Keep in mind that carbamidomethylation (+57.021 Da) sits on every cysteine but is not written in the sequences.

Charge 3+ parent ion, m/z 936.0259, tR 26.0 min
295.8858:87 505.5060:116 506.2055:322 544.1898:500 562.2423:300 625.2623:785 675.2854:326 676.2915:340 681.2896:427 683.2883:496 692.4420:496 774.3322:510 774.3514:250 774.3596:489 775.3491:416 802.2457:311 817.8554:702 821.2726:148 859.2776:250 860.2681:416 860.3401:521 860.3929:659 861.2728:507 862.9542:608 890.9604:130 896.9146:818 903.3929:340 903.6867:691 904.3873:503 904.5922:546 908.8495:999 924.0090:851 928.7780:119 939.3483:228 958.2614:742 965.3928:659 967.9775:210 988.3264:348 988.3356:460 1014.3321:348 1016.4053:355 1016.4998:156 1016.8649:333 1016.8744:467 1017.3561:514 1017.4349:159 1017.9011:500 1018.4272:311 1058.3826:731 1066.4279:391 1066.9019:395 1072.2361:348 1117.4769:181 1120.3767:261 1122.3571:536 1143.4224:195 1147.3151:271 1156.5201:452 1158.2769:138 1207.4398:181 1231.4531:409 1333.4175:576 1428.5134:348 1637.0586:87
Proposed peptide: TEDESLVENNDNIDETEGS(+79.97)EEDDK (0.90)
Modified residues: phosphorylation on S19
Theoretical neutral mass: 2805.0509 Da
Mass error: +1.8 ppm
Matched intensity: 16%
Bond coverage: 9 of 23
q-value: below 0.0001
Organism: Homo sapiens
Order not fixed by the main ion series: T1-L6, N10-I13, D14-T16, S19-E20, E21-K24
Labelled peaks: 506.21 [y4]; 544.19 [b5-H2O]; 675.29 [b6]; 774.35 [b7]; 802.25 [y6]; 859.28 [y7]; 903.39 [b8]; 988.33 [y8]; 1016.86 [y17 2+]; 1017.43 [b9]; 1117.48 [y20-H3PO4 2+]; 1333.42 [y11]; 1428.51 [y12-H2O]

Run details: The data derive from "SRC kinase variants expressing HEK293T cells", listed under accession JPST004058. Sample source (organism): Homo sapiens. Recorded for this sample: strain: HEK293T; material: cell lysate; extract: TiO2 phosphopeptide enrichment. Proteins were subjected to digestion with trypsin.